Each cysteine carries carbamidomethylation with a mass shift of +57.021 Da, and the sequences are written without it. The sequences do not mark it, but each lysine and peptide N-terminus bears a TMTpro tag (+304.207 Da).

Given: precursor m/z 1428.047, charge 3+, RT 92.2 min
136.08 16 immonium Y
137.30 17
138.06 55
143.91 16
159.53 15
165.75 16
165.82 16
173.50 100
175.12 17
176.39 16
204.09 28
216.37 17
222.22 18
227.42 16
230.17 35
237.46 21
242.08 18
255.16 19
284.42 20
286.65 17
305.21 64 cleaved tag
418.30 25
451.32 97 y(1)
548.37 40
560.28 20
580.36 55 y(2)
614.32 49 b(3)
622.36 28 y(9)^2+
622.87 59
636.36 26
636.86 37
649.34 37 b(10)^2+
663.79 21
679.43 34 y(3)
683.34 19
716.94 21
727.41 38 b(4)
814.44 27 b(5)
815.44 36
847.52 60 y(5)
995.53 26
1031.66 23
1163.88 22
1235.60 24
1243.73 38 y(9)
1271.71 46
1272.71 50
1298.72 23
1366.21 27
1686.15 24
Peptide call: GHDLSPLASDILTNTSGTM[+15.9949]DEGDDYLPPTTPAVEK (prob. 90%)
Elemental formula: C172[13C]14H295N41[15N]4O67S | Theoretical neutral mass: 4281.1132 Da | Share of listed intensity explained: 34% | Backbone bonds with an ion: 9 of 34 | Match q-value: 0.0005 | Protein: Microtubule-associated protein (Map2, Q64715) | Location: 720-754 | Observed mass: 4281.119 Da

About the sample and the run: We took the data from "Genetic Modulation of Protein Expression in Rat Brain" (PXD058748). The sample was taken from Rattus norvegicus. Digest: trypsin. The instrument in this experiment was Orbitrap Fusion; ions were fragmented by HCD.